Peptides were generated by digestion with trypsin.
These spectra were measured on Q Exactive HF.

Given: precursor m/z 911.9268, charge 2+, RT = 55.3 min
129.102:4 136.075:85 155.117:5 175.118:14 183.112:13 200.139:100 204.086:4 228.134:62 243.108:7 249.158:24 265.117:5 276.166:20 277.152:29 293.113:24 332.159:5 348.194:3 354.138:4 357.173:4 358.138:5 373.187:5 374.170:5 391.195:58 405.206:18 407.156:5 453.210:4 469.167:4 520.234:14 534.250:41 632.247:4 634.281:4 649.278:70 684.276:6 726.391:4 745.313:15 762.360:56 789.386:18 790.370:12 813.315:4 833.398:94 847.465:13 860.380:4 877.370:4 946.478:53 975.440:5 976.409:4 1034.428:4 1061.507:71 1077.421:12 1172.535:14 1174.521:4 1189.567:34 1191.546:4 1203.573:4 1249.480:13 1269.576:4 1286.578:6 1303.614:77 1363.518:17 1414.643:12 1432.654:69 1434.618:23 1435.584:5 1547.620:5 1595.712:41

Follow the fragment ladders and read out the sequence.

The uncharged mass of the precursor at m/z 911.9268 (2+) is 1821.839 Da.

y fragments, read from the C-terminus, starting with one water and one proton (19.018):
y1 175.118: +156.100 = R
y2 276.166: +101.048 = T
y3 405.206: +129.040 = E
y4 534.250: +129.044 = E
y5 649.278: +115.028 = D
y6 762.360: +113.082 = L/I
y7 833.398: +71.038 = A
y8 946.478: +113.080 = L/I
y10 1189.567: +243.089 = tentatively D + Q, or E + N, or G + W, order unknown
y11 1303.614: +114.047 = N
y12 1432.654: +129.040 = E
y13 1595.712: +163.058 = Y
The whole peptide (MH+) lies 227.13 above the last y ion, matching tentatively A + R, or L/I + N, or Q + V, order unknown

b ladder from the N-terminus, baseline proton = 1.007:
b2 228.134: +227.127 = tentatively A + R, or L/I + N, or Q + V, order unknown
b3 391.195: +163.061 = Y
b4 520.234: +129.039 = E
b5 634.281: +114.047 = N
b7 877.370: +243.089 = tentatively D + Q, or E + N, or G + W, order unknown

What the steps support is {227.127}YEN{243.089}LALDEETR; they leave the rest open. L stands for leucine or isoleucine, which have the same mass.

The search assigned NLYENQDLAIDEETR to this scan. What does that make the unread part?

227.127 = NL (calculated 227.127)
243.089 = QD (calculated 243.086)
Peptide mass: 1821.838 Da (calculated).

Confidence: 99%
Peak labels: 175.118: y1+, 276.166: y2+, 405.206: y3+, 534.250: y4+, 649.278: y5+, 762.360: y6+, 833.398: y7+, 946.478: y8+, 1189.567: y10+, 1303.614: y11+, 1432.654: y12+, 1595.712: y13+, 228.134: b2+, 391.195: b3+, 520.234: b4+, 634.281: b5+, 877.370: b7+, 632.247: y5-NH3+, 1172.535: y10-NH3+, 1286.578: y11-NH3+, 1414.643: y12-H2O+, 373.187: b3-H2O+, 374.170: b3-NH3+, 745.313: b6-NH3+, 200.139: a2+, 243.108: int. NQ, 265.117: int. YE-CO, 293.113: int. YE, 358.138: int. NQD, 407.156: int. YEN, 136.075: imm. Y
Probable second peptide in the scan: YLLANGDTYEGEYC[Carbamidomethyl]R, charge 2, m/z 912.40; its peaks: 277.152: b2+, 684.276: y5+, 813.315: y6+, 1077.421: y8+, 1249.480: y10+, 1363.518: y11+